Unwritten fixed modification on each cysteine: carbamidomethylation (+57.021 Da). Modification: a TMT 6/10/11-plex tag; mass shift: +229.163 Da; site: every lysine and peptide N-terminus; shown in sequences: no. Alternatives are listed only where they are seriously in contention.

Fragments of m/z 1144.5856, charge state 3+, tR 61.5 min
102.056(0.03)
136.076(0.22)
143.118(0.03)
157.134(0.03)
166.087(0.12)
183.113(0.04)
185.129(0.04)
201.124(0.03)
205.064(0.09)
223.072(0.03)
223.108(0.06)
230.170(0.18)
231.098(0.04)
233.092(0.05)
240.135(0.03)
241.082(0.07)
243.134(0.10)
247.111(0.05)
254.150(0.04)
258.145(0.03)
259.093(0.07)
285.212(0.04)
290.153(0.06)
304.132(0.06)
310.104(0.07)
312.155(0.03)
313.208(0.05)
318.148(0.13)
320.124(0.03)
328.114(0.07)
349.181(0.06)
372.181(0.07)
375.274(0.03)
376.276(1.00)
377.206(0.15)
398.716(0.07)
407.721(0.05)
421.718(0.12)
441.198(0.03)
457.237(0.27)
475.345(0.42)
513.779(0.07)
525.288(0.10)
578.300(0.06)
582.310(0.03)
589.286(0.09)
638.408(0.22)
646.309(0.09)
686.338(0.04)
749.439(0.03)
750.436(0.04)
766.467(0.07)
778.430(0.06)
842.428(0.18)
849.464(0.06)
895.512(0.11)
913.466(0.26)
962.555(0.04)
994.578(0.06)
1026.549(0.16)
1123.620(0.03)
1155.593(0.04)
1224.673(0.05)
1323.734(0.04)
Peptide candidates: {"M[Oxidation]PDGPVALEESYSAVM[Oxidation]GIVTEVEQYVK": 0.99}
Modifications: oxidation on M1 and oxidation on M16; Chemical formula: C146[13C]8H245N31[15N]2O50S2; Bonds covered: 16 of 26; Protein's organism: Mus musculus; Neutral mass: 3430.735 Da
Fragment assignments: {"y1": 376.28, "y2": 475.35, "b7": 913.47, "immonium Y": 136.08, "y3": 638.41, "b6": 842.43, "cleaved tag": 230.17, "b8": 1026.55, "b1": 377.21, "internal-AVM[Oxidation]": 318.15, "y5": 895.51, "b3-CH4SO": 525.29, "internal-LE": 243.13, "b3": 589.29, "internal-M[Oxidation]G": 205.06, "b4": 646.31, "y4": 766.47, "internal-EE": 259.09, "internal-EE-H2O": 241.08, "y6": 994.58, "b7-CH4SO": 849.46, "internal-VM[Oxidation]G": 304.13, "b6-CH4SO": 778.43, "y8": 1224.67, "internal-VM[Oxidation]": 247.11, "internal-VT-H2O": 183.11, "b8-CH4SO": 962.56, "internal-GPV": 254.15, "b9": 1155.59, "internal-TE": 231.10, "y9": 1323.73, "internal-AL": 185.13, "internal-SAV-H2O": 240.14, "y7": 1123.62, "y4-NH3": 749.44, "internal-SAV": 258.15, "internal-VT": 201.12, "b4-CH4SO": 582.31, "internal-AL-CO": 157.13, "immonium E": 102.06}

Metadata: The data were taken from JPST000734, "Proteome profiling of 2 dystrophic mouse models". The analysed material came from Mus musculus. The sample: strain: C57BL/6 background; material: tibialis anterior muscle; health: mixed: healthy and Duchenne muscular dystrophy models; multiplexed genotypes: wild type, mdx, mdx52 (3 mice each); fraction: IEF fraction 13. The protein sample was treated with trypsin for digestion. Data were collected with HCD fragmentation on Q Exactive.